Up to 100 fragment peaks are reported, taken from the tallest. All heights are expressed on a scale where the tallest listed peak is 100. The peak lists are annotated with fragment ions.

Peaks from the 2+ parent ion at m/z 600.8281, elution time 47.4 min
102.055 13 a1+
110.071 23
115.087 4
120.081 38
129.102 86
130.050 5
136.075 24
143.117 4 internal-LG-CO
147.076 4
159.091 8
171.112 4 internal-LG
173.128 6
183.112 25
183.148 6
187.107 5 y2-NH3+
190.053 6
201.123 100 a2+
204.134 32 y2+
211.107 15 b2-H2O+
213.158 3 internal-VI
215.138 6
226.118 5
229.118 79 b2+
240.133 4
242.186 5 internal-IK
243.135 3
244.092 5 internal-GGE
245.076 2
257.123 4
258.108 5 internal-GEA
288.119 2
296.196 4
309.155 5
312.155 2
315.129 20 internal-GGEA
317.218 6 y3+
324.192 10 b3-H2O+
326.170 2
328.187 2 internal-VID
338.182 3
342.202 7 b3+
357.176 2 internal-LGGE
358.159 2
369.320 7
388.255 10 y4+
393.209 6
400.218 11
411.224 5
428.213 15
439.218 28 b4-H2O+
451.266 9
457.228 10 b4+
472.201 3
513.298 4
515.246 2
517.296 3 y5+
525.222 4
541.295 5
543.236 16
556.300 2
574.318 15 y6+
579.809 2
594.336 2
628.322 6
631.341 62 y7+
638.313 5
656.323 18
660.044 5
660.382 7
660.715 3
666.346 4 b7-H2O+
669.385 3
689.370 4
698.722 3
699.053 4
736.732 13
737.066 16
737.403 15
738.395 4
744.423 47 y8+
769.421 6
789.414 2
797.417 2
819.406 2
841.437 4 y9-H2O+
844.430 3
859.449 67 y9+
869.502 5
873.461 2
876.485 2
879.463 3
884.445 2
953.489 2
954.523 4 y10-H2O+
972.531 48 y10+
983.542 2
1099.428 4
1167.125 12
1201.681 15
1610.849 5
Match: EVIDLGGEAIKG
How sure: secure
Modified residues: none | Calculated monoisotopic mass: 1199.6398 Da | Mass error: +1.6 ppm | Share of listed intensity explained: 53% | Backbone bonds with an ion: 9 of 11 | Observed mass: 1199.642 Da | Residues whose order the peaks leave open: E1-V2, K11-G12

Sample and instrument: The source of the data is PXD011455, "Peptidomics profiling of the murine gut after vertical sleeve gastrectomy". Taxon: Mus musculus. The study asks whether raised plasma GLP-1 and PYY after bariatric surgery come from changes in gut hormone production. Peptides were profiled in stomach, intestinal regions and pancreas of mice after vertical sleeve gastrectomy or sham surgery. Take into account that no protease digestion was applied to these peptides. What were the spectra measured on? Q Exactive.